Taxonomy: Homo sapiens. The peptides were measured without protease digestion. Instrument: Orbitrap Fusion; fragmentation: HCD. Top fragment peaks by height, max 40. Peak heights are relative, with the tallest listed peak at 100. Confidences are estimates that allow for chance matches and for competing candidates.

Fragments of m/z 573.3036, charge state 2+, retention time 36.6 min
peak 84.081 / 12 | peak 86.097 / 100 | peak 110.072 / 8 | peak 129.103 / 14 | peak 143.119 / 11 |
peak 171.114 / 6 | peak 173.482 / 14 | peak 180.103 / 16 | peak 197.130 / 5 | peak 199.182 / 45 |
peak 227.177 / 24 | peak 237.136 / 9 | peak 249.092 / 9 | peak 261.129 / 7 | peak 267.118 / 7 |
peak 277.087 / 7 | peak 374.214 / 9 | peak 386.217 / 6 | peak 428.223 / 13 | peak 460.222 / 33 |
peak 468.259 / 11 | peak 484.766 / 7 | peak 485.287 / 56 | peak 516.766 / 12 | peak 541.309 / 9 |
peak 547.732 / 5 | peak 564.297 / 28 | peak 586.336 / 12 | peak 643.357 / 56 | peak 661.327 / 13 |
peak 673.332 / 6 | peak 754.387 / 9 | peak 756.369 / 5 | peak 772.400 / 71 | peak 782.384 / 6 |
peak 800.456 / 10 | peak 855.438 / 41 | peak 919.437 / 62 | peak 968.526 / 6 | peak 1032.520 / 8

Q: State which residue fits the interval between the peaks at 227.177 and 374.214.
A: The distance between the peaks is 147.037, which fits the residue mass of methionine (M) with oxidation, 147.035.

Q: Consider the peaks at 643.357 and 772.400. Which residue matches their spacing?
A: The observed gap, 129.043, agrees with the residue mass of glutamate (E), 129.043.

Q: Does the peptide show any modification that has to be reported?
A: Reportable modification: yes; oxidation on M3.

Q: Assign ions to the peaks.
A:
L/I immonium: 86.097
y7: 772.400
y8: 919.437
y4: 485.287
y6: 643.357
a2: 199.182
y8-CH4SO: 855.438
y8++: 460.222
precursor-H2O++: 564.297
b2: 227.177
y8-CH4SO++: 428.223
b6: 661.327
y9++: 516.766
y5: 586.336
y4-NH3: 468.259
b3: 374.214
y7-H2O: 754.387
internal M[Oxidation]E-CO: 249.092
precursor-CH4SO++: 541.309
y9: 1032.520
internal M[Oxidation]E: 277.087
internal LM[Oxidation]: 261.129
y9-CH4SO++: 484.766
y9-CH4SO: 968.526

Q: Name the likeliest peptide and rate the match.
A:
  ILM[Oxidation]EGTPRNV - high

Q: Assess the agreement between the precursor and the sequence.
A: With a calculated m/z of 573.3028, the error comes to +1.4 ppm.

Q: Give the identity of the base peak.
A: m/z 86.097 is due to L/I immonium, that is, the immonium ion of leucine or isoleucine.